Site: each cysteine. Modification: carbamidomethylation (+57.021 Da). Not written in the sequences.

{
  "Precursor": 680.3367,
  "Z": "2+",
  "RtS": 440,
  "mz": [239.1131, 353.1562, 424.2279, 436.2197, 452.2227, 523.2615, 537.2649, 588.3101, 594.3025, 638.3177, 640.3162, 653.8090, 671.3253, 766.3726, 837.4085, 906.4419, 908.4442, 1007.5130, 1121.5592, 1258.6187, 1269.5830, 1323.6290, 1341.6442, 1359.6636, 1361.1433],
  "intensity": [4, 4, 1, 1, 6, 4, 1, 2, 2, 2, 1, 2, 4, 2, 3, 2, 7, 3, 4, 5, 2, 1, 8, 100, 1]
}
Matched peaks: {"y4": 436.2197, "y5": 537.2649, "y6": 638.3177, "y7": 766.3726, "y8": 837.4085, "y9": 908.4442, "y10": 1007.5130, "y11": 1121.5592, "y12": 1258.6187, "b2": 239.1131, "b3": 353.1562, "b4": 452.2227, "b5": 523.2615, "b6": 594.3025, "b9-H2O": 906.4419, "a4": 424.2279, "precursor-H2O^2": 671.3253, "precursor": 1359.6636}
Proposed sequence: THNVAAQTTTMGK
Estimated probability: 99%
PTMs: none | Error: -1.8 ppm | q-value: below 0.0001 | Species: Akkermansia muciniphila

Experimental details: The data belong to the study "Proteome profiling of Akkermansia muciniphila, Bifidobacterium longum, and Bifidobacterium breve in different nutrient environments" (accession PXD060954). Sample organism: Akkermansia muciniphila ATCC BAA-835. Sample details: strain: ATCC BAA-835; treatment: monoculture; medium: BHI base medium; material: cell pellet; time: 24 h. The enzyme used for digestion was trypsin. Data acquired on timsTOF Pro.